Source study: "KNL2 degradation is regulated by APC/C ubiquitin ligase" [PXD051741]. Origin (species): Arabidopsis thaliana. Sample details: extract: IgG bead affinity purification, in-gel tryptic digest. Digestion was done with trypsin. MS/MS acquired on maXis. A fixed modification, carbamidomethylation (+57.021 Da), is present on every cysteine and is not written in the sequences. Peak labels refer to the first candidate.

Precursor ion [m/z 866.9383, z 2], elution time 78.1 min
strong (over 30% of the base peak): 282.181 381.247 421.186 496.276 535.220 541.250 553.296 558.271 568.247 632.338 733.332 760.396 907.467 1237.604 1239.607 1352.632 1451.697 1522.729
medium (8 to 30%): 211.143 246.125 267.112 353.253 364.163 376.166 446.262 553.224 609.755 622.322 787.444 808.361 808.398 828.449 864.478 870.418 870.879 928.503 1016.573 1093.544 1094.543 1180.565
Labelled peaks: 211.143 b2, 282.181 b3, 353.253 a4, 381.247 b4, 421.186 internal SWF, 446.262 y4, 496.276 b5, 553.296 b6, 622.322 b7-18, 632.338 y5, 760.396 y7, 808.398 b8-18, 907.467 y8, 1093.544 y9, 1094.543 y9 M+1, 1180.565 y10, 1237.604 y11, 1352.632 y12, 1451.697 y13, 1522.729 y14
Ranked matches: {"[Delta:H(2)C(2)]-LAAVDGSWFGAWGLEK": 0.85}
Monoisotopic mass: 1731.8621 Da
Precursor mass error: -0.0 ppm
Cleavages seen: 10 of 15